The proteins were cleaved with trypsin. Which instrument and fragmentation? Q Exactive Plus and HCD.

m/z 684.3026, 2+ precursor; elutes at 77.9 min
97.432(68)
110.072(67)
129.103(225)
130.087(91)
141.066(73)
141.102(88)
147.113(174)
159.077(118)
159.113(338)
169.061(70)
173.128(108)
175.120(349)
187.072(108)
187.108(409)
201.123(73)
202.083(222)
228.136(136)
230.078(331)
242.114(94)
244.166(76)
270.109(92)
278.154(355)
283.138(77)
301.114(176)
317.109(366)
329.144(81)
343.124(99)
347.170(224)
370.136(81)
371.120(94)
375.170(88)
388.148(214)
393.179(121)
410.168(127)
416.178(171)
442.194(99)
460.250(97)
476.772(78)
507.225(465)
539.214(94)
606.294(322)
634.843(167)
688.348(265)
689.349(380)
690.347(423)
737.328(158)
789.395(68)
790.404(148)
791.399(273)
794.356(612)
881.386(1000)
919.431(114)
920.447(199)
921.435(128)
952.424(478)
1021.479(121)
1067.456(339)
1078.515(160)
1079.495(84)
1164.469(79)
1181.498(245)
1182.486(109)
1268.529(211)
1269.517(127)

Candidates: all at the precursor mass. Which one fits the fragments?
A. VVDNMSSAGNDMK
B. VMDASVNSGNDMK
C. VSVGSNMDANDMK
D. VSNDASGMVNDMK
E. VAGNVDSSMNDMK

Result: D, VSNDASGMVNDMK.

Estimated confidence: very high
Fragment annotation: 147.113: y1; 278.154: y2; 393.179: y3; 507.225: y4; 606.294: y5; 737.328: y6; 794.356: y7; 881.386: y8; 952.424: y9; 1067.456: y10; 1181.498: y11; 1268.529: y12; 187.108: b2; 416.178: b4; 129.103: y1-18; 130.087: y1-17; 375.170: y3-18; 1164.469: y11-17; 283.138: b3-18; 159.113: a2; 141.066: internal AS-18; 159.077: internal AS; 187.072: internal DA; 202.083: internal SN; 230.078: internal ND; 301.114: internal NDA; 317.109: internal SND; 329.144: internal VND; 388.148: internal SNDA